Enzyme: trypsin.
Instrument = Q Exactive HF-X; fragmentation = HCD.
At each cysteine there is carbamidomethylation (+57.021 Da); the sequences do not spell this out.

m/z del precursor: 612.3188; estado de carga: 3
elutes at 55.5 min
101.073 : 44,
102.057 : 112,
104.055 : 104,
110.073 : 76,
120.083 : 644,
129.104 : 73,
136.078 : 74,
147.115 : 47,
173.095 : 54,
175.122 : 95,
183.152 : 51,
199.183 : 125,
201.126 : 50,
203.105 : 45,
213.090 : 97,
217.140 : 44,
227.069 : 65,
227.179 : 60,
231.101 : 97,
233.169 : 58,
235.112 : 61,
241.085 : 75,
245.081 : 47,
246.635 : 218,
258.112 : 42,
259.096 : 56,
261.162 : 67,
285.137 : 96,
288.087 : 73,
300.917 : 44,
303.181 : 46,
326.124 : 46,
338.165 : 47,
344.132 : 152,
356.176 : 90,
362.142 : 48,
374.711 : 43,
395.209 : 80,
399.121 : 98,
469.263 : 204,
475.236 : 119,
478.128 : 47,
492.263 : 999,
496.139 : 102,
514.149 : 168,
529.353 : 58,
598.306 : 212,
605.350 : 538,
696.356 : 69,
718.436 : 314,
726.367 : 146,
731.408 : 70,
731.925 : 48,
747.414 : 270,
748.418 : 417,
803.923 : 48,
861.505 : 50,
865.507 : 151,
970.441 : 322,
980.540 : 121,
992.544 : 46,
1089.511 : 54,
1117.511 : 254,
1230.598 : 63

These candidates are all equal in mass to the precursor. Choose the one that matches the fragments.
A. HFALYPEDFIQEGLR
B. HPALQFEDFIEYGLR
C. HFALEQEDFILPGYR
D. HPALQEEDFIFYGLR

Candidate C.

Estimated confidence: 99%
Peaks accounted for: Q immonium at 101.073, E immonium at 102.057, H immonium at 110.073, F immonium at 120.083, Y immonium at 136.078, y1 at 175.122, internal IL-CO at 199.183, internal ED-H2O at 227.069, internal IL at 227.179, internal FI-CO at 233.169, internal ED at 245.081, y4^2+ at 246.635, internal EQ at 258.112, internal FI at 261.162, b2 at 285.137, y5^2+ at 303.181, b3-H2O at 338.165, b3 at 356.176, y3 at 395.209, b4 at 469.263, y4-NH3 at 475.236, y4 at 492.263, b5 at 598.306, y5 at 605.350, y6 at 718.436, b6 at 726.367, y7 at 865.507, b8 at 970.441, y8 at 980.540, a9 at 1089.511, b9 at 1117.511, b10 at 1230.598